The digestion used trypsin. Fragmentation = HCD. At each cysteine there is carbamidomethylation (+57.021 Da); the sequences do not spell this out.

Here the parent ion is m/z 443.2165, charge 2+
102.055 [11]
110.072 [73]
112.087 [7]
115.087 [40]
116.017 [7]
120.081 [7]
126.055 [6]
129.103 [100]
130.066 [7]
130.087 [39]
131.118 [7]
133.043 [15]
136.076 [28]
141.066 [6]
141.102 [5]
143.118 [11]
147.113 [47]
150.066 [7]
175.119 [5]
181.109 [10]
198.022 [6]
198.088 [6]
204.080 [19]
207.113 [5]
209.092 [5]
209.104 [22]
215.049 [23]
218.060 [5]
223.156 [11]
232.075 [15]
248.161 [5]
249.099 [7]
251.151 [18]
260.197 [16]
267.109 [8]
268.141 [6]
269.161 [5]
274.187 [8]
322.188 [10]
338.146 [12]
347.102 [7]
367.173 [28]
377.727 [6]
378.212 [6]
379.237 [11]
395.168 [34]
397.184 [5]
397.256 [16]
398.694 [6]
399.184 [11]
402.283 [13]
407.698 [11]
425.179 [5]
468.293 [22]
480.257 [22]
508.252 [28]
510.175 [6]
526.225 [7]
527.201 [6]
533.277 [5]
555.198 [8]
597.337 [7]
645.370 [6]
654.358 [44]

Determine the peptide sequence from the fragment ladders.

For the precursor at m/z 443.2165 in charge state 2+, the neutral mass is 884.418 Da.

y-ion ladder, read starting at the C-terminus, from H2O plus a proton (19.018):
y1 147.113: +128.095 = K
y2 260.197: +113.084 = L/I
y3 397.256: +137.059 = H
y4 468.293: +71.037 = A
y5 597.337: +129.044 = E
y6 654.358: +57.021 = G
MH+ minus the last y ion: 231.07 = a gap consistent with A + C(+57.02)

Sequence with mass gaps: [231.07 Da]GEAHLK. L is written for L/I.

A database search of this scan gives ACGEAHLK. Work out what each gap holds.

231.07 Da is AC[Carbamidomethyl], whose residues add up to 231.068.
Whole peptide: calculated 884.417 Da, measured 884.418.

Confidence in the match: 99%
Peak annotations: imm(E) = 102.06, imm(H) = 110.07, y1-18 = 129.10, y1-17 = 130.09, imm(C(cam)) = 133.04, y1 = 147.11, a2 = 204.08, b2 = 232.08, y2 = 260.20, internal-AHL = 322.19, internal-EAH = 338.15, internal-CGE = 347.10, internal-GEAH = 395.17, y3 = 397.26, y7-18(2+) = 398.69, y7-17(2+) = 399.18, y7(2+) = 407.70, y4 = 468.29, y5 = 597.34, y6 = 654.36